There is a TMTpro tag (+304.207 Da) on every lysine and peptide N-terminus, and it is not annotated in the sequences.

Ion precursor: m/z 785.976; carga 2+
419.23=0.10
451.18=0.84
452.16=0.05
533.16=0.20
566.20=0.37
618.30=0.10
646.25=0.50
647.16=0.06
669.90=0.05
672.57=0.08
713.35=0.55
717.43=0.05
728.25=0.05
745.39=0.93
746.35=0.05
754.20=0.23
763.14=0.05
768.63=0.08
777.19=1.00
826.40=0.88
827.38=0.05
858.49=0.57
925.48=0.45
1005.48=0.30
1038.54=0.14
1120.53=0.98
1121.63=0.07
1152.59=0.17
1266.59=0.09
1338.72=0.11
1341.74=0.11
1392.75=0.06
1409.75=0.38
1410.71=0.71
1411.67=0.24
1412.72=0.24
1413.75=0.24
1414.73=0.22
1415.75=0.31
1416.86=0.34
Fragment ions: 419.23 b1, 451.18 y1, 452.16 y1 isotope, 533.16 b2, 566.20 y2, 618.30 a3, 646.25 b3, 647.16 b3 isotope, 713.35 y3, 717.43 a4, 728.25 b4-NH3, 745.39 b4, 746.35 b4 isotope, 777.19 parent-H2O++, 826.40 y4, 827.38 y4 isotope, 858.49 b5, 925.48 y5, 1005.48 b6, 1038.54 y6, 1120.53 b7, 1121.63 b7 isotope, 1152.59 y7
Interpretation: NNLVLFDK
Reliability: almost certain
Calculated monoisotopic mass: 1569.9376 Da; Bond coverage: 7 of 7; Source protein: Small ribosomal subunit protein eS25 (RPS25, P62851); Position in protein: 45-52; Taxon: Homo sapiens; Cleavage: one end was not made by the enzyme

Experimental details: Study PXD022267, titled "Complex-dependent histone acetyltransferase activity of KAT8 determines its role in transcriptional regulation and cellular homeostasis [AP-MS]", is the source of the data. Biological source: Homo sapiens. The proteins had been digested by trypsin. The instrument in this experiment was Orbitrap Fusion Lumos; ions were fragmented by CID. Fragment masses are of low resolution, good to about 0.5 m/z.